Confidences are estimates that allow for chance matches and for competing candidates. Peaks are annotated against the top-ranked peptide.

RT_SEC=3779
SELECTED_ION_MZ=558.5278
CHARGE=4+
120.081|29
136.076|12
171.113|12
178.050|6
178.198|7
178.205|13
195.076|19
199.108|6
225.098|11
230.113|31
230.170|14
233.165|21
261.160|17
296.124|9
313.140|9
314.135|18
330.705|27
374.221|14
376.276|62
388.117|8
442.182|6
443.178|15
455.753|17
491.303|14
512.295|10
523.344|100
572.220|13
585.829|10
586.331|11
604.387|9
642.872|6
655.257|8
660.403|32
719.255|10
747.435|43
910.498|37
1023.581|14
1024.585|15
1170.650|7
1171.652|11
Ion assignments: 376.276 = y1, 523.344 = y2, 660.403 = y3, 330.705 = y3++, 747.435 = y4, 374.221 = y4++, 910.498 = y5, 455.753 = y5++, 1023.581 = y6, 512.295 = y6++, 1170.650 = y7, 585.829 = y7++, 230.113 = b2, 655.257 = b6-NH3, 171.113 = int. PT-CO, 199.108 = int. PT, 225.098 = int. SH, 233.165 = int. LF-CO, 261.160 = int. LF, 296.124 = int. PTD-H2O, 314.135 = int. PTD, 443.178 = int. PTDE, 572.220 = int. PTDEE, 719.255 = int. PTDEEM(+15.99), 120.081 = immonium F, 136.076 = immonium Y, 230.170 = cleaved tag, 586.331 = y7++ isotope, 1024.585 = y6 isotope
Sequence: TQPTDEEM(+15.99)LFIYSHFK(+229.16)
Probability: 98%
Modified residues: oxidation on M8 and a TMT 6/10/11-plex tag on K16
Formula: C99[13C]4H152N21[15N]O31S
Intensity explained: 85%
Protein: Acyl-CoA-binding protein (Dbi, P31786)
Protein positions: 18-33
Precursor neutral mass: 2230.082 Da
Residues the ladder does not order: T1-Q2, P3-L9

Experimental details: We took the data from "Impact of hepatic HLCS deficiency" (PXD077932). The material is from Mus musculus. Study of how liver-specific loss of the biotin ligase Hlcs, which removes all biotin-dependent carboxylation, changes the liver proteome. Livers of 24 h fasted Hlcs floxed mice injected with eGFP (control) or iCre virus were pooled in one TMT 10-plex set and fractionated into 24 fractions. Liver lysed in 8 M urea/TEAB, digested with LysC and trypsin, TMT 10-plex labelled, basic pH reverse-phase fractionation into 24 fractions, each run 2 h on Easy nLC 1200 with Orbitrap Fusion Lumos, HCD MS2. Digest: trypsin. The instrument in this experiment was Orbitrap Fusion Lumos; ions were fragmented by HCD.